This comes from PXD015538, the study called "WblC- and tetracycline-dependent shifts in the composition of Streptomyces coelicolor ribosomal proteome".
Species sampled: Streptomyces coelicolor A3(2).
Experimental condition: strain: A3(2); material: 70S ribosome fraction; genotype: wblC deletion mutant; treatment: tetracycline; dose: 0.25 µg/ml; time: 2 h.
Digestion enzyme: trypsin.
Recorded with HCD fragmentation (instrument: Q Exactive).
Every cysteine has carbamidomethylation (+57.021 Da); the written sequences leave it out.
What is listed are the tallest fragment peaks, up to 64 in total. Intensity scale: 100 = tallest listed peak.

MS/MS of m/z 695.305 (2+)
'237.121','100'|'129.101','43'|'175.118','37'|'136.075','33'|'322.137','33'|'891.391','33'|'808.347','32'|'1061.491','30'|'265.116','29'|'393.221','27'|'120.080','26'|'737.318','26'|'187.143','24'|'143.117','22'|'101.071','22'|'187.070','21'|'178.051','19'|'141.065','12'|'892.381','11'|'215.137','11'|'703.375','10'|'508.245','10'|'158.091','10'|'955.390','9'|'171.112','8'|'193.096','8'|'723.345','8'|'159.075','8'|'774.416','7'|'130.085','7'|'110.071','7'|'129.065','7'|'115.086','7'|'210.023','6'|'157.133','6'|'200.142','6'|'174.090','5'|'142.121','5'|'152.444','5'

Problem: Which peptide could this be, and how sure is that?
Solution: TYGIM[Oxidation]ANDDAFR (prob. 0.99)

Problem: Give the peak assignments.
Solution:
mz,ion
120.080,F immonium
136.075,Y immonium
143.117,internal GI-CO
158.091,y1-NH3
159.075,internal DA-CO
171.112,internal GI
175.118,y1
187.070,internal DA
237.121,a2
265.116,b2
322.137,b3
393.221,y3
508.245,y4
737.318,y6
808.347,y7
891.391,y8-CH4SO
955.390,y8
1061.491,y10-CH4SO

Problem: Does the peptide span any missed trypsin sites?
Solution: None present.

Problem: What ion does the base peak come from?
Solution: The identity of the m/z 237.121 peak is a2: the first 2 residues (TY), charge 1+, minus CO.

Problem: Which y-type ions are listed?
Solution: y1, y3, y4, y6, y7 and y8.

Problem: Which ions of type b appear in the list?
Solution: b2 and b3.